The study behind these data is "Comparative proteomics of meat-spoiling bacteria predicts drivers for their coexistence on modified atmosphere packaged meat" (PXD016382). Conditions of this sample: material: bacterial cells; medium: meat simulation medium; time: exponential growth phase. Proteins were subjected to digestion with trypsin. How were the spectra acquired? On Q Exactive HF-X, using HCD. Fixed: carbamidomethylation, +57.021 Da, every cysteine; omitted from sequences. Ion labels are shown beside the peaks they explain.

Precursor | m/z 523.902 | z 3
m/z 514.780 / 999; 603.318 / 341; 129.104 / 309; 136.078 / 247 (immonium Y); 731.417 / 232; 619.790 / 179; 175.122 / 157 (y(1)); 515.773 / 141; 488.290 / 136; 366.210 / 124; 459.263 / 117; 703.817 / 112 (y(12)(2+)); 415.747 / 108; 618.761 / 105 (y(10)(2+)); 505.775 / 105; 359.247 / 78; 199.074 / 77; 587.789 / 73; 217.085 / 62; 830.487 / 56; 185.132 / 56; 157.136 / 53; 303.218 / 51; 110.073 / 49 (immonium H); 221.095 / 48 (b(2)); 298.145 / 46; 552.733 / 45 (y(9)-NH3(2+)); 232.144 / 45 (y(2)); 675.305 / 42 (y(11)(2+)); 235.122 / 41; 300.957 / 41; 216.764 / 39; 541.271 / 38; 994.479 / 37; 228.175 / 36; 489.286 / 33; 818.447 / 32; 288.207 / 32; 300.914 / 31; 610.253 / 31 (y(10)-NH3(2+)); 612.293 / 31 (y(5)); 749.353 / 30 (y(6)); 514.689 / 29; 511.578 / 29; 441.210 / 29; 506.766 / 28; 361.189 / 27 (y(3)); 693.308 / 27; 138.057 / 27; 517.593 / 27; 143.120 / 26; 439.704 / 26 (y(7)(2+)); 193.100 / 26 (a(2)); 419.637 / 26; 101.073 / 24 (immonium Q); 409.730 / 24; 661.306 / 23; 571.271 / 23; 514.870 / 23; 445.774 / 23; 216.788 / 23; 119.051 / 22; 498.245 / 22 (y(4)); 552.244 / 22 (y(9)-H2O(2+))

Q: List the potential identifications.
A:
1. YGIDQDEHNHEGR, 99%

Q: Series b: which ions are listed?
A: b2.

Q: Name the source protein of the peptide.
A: Apurinic/apyrimidinic endonuclease (xth, A0A1D2LXK3, Brochothrix thermosphacta), residues 78 to 90.